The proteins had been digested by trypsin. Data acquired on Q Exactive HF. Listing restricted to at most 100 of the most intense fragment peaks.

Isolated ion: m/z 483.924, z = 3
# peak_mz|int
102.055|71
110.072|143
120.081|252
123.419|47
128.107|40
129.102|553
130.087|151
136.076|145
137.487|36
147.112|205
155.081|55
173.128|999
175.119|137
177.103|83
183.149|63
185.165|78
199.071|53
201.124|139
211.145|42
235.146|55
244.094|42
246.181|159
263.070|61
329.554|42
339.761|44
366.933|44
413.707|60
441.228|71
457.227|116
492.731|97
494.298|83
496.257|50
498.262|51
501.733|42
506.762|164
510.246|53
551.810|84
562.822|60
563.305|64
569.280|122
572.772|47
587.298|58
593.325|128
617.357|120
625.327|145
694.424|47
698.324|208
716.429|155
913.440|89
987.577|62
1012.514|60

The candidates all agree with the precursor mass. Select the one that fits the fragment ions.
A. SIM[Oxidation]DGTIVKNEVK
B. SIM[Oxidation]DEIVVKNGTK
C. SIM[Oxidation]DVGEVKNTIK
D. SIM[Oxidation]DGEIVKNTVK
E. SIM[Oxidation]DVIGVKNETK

It is A, SIM[Oxidation]DGTIVKNEVK. Compare the matched b and y ions: 9 for A, 6 for B, 6 for C, 7 for D and 6 for E.

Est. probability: 99%
Fragment annotation:
- a2, 173.13
- y1-H2O, 129.10
- y1, 147.11
- y2, 246.18
- y6, 716.43
- y1-NH3, 130.09
- y11^2, 625.33
- b2, 201.12
- y11-CH4SO^2, 593.33
- y5, 617.36
- y10^2, 551.81
- y9^2, 494.30
- E immonium, 102.06
- y9, 987.58